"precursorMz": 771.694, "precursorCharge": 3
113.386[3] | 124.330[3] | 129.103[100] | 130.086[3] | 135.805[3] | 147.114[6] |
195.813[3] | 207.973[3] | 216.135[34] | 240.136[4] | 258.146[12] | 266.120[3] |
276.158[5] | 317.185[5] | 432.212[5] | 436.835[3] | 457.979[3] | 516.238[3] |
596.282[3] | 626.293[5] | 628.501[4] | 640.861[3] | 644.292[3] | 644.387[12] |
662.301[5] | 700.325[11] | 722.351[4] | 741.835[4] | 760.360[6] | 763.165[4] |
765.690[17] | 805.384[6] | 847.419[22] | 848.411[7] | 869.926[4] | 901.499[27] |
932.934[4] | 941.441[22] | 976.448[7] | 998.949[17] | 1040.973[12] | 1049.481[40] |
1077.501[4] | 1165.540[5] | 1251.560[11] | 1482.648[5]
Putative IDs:
  SKTDGSQKTESSTEGKEQEEK: 90%
Modifications: none
Monoisotopic mass: 2312.0616 Da
Bond coverage: 11 of 20
Protein's organism: Homo sapiens
Observed mass: 2312.060 Da
Annotation:
113.386[3] ? | 124.330[3] ? | 129.103[100] y1-H2O | 130.086[3] y1-NH3 | 135.805[3] ? | 147.114[6] y1 |
195.813[3] ? | 207.973[3] ? | 216.135[34] b2 | 240.136[4] ? | 258.146[12] y2-H2O | 266.120[3] ? |
276.158[5] y2 | 317.185[5] b3 | 432.212[5] b4 | 436.835[3] ? | 457.979[3] ? | 516.238[3] y4-NH3 |
596.282[3] ? | 626.293[5] y11++ | 628.501[4] ? | 640.861[3] ? | 644.292[3] y5-H2O | 644.387[12] ? |
662.301[5] y5 | 700.325[11] ? | 722.351[4] ? | 741.835[4] ? | 760.360[6] ? | 763.165[4] ? |
765.690[17] parent-H2O+++ | 805.384[6] y14++ | 847.419[22] y7 | 848.411[7] ? | 869.926[4] ? | 901.499[27] ? |
932.934[4] y17-NH3++ | 941.441[22] y17++ | 976.448[7] y8 | 998.949[17] y18++ | 1040.973[12] y19-NH3++ | 1049.481[40] y19++ |
1077.501[4] y9 | 1165.540[5] ? | 1251.560[11] y11 | 1482.648[5] ?

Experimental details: Organism of origin: Homo sapiens. Sample details: material: cell line; strain: IOSE397. Digested with trypsin. Note that fragmentation was by HCD.